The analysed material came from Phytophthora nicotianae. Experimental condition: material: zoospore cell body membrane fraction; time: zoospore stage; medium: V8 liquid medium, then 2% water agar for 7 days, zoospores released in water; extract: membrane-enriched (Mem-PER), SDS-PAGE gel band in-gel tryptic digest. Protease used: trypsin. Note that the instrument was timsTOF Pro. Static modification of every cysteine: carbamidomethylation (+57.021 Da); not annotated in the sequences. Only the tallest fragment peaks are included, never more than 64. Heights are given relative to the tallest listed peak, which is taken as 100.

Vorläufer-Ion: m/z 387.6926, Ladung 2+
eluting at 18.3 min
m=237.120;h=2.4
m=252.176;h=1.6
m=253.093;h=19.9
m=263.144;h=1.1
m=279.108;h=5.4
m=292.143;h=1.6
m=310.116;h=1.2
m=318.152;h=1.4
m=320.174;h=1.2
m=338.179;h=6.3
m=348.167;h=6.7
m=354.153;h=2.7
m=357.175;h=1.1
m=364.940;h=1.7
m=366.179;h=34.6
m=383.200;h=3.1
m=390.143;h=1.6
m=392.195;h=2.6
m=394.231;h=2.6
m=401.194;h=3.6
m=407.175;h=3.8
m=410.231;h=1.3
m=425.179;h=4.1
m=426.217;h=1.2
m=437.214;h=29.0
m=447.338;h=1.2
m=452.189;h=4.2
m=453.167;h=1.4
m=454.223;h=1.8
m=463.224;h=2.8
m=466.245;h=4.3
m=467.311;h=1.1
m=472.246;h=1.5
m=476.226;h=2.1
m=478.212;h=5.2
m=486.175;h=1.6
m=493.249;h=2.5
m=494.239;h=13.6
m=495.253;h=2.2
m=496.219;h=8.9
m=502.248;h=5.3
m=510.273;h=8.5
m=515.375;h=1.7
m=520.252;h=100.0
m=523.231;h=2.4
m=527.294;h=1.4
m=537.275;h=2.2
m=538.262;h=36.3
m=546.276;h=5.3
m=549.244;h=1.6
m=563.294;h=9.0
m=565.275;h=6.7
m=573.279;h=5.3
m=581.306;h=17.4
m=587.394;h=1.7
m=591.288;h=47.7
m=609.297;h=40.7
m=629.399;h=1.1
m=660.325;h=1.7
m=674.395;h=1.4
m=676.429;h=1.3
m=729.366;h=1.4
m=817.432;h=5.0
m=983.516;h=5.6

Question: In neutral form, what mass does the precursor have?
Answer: The m/z less the proton mass (1.00728), all multiplied by 2, is 773.371 Da.

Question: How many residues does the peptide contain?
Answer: It has 7 residues.

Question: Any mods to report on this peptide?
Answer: None.

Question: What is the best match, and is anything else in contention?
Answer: HDIATAF
Assignment confidence: strong

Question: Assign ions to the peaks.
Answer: 520.252 is b5-H2O; 591.288 is b6-H2O; 609.297 is b6; 538.262 is b5; 366.179 is b3; 437.214 is b4; 253.093 is b2; 581.306 is a6; 348.167 is b3-H2O; 338.179 is a3; 237.120 is y2

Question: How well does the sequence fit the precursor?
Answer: The calculated m/z is 387.6927, so the error is -0.2 ppm.